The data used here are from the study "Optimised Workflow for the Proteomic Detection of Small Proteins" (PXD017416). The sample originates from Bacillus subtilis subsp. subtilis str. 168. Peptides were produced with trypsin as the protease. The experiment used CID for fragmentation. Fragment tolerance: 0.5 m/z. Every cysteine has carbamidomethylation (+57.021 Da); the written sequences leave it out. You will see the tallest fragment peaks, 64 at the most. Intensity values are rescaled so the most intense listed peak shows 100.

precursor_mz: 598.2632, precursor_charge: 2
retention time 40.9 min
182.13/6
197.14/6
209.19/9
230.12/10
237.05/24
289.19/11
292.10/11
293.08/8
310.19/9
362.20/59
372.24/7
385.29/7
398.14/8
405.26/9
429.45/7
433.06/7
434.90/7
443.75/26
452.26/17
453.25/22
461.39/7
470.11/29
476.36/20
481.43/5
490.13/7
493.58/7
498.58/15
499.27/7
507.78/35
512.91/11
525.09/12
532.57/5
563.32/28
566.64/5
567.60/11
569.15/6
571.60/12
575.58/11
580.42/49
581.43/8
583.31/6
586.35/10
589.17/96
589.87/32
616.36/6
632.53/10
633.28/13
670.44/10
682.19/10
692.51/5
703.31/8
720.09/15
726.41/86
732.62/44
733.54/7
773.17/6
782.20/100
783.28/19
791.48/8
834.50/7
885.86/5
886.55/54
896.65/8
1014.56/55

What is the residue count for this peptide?
Residue count: 9.

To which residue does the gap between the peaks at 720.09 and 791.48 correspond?
The observed gap, 71.39, agrees with the residue mass of alanine (A), 71.04.

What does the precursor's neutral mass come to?
It is 1194.512 Da, since (m/z − 1.00728) × 2 gives that value.

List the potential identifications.
RFTASYCQY
Confidence in the match: 0.99
Could also be: none

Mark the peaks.
589.17 (prec-H2O++); 726.41 (b6+); 1014.56 (b8+); 886.55 (b7+); 507.78 (b8++); 470.11 (y3+); 563.32 (b5+); 443.75 (b7++); 453.25 (y3-NH3+); 476.36 (b4+); 452.26 (y3-H2O+); 720.09 (y5+); 633.28 (y4+); 292.10 (y2-H2O+); 405.26 (b3+); 310.19 (y2+); 703.31 (y5-NH3+); 791.48 (y6+); 616.36 (y4-NH3+); 182.13 (y1+)

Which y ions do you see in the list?
y1, y2, y3, y4, y5 and y6.